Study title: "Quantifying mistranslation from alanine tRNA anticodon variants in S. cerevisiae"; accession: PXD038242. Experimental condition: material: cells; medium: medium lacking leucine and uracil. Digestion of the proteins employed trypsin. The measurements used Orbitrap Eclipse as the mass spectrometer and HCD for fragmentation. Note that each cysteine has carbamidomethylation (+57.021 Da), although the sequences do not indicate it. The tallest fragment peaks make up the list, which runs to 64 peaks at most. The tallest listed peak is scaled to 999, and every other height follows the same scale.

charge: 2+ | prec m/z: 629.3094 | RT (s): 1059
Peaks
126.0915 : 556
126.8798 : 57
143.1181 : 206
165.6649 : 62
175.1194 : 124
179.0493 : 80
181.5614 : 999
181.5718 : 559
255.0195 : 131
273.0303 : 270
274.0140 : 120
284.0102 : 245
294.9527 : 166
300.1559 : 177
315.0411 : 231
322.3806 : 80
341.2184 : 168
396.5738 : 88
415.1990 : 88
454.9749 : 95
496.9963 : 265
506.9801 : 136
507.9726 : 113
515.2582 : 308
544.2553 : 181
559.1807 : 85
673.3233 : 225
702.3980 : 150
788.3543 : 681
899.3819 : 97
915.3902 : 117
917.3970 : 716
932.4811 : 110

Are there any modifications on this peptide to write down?
Yes. On the peptide: acetylation on K3.

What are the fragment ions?
126.0915 imm K(ac)-NH3, 143.1181 a2, 175.1194 y1, 341.2184 b3, 515.2582 y5, 544.2553 y10++, 673.3233 y7, 788.3543 y8, 899.3819 y9-H2O, 917.3970 y9

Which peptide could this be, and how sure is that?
{"GIK[+42.0106]EDGTPGGER": "99%"}

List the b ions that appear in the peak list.
b3.

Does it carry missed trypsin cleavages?
Zero missed sites.

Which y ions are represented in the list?
y1, y5, y7, y8, y9 and y10.

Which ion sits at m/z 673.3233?
The m/z 673.3233 peak is y7, meaning the last 7 residues (GTPGGER), charge 1+.